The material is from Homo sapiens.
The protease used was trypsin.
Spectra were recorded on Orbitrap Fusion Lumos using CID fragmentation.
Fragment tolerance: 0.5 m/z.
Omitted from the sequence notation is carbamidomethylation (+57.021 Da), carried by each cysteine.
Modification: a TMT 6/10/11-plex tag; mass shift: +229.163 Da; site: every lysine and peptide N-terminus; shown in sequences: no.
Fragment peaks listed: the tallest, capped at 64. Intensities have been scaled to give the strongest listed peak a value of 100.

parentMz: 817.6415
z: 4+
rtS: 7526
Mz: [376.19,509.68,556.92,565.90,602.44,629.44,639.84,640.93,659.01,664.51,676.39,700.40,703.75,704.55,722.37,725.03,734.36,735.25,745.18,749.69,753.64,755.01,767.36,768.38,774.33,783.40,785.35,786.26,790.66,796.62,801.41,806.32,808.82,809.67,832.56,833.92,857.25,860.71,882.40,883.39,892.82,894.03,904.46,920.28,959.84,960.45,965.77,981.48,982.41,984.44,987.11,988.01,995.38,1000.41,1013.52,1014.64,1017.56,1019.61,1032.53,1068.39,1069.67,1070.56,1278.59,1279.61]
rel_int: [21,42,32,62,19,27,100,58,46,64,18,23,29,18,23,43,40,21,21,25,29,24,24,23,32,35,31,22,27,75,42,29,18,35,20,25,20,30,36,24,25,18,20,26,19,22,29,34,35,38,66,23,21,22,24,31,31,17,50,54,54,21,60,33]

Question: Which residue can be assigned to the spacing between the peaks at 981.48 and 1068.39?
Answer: Observed difference: 86.91. Matching residue: serine (S). Residue mass: 87.03.

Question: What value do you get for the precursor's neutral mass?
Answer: It comes to 3266.537 Da, via (m/z − 1.00728) × 4.

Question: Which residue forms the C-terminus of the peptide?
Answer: Residue: arginine (R).

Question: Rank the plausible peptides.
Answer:
- EAQAAMEGLNGQDLM(+15.99)GQPISVDWCFVR (almost certain, 98%)

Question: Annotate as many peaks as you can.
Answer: y5 767.36 | y6 882.40 | y7 981.48 | y8 1068.39 | y10 1278.59 | y10 2+ 639.84 | y13 2+ 806.32 | y15 2+ 920.28 | y16 2+ 984.44 | y18 2+ 1069.67 | b4 629.44 | b5 700.40 | b7 960.45 | b8 1017.56 | b17 2+ 995.38 | b8-NH3 1000.41 | y6 isotope 883.39 | y10 isotope 1279.61